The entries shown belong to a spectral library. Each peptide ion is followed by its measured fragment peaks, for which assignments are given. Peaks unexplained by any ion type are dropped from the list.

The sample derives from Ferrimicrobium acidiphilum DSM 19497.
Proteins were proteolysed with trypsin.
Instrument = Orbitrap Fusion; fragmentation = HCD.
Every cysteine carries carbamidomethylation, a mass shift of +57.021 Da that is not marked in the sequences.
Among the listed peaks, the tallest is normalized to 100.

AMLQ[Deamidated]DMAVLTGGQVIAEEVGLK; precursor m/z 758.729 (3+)
175.09 9 a(2)
203.09 10 b(2)
243.11 6 GGQ internal
317.22 13 y(3)
344.16 10 TGGQ internal
416.29 7 y(4)
534.31 6 y(10)-H2O++
545.33 9 y(5)
560.24 7 b(5)
674.37 28 y(6)
707.40 8 y(14)++
707.91 10 y(14)++ isotope
745.41 79 y(7)
762.32 21 b(7)
858.50 100 y(8)
861.39 26 b(8)
957.57 37 y(9)
974.47 12 b(9)
1085.61 10 y(10)
1142.65 11 y(11)
1199.66 27 y(12)
1300.71 22 y(13)
1317.61 9 b(13)
Match probability: 0.95

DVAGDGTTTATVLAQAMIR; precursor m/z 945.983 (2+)
175.12 8 y(1)
187.11 23 a(2)
215.10 29 b(2)
244.09 11 AGD internal
286.14 12 b(3)
288.21 8 y(2)
343.16 7 b(4)
419.24 8 y(3)
490.28 17 y(4)
515.21 9 b(6)
598.25 14 b(7)-H2O
618.34 26 y(5)
689.38 71 y(6)
699.30 11 b(8)-H2O
802.46 92 y(7)
901.53 45 y(8)
1002.58 100 y(9)
1073.62 78 y(10)
1174.66 88 y(11)
1275.71 89 y(12)
1376.75 24 y(13)
1433.78 46 y(14)
1548.81 21 y(15)
1605.82 25 y(16)
Match probability: 0.99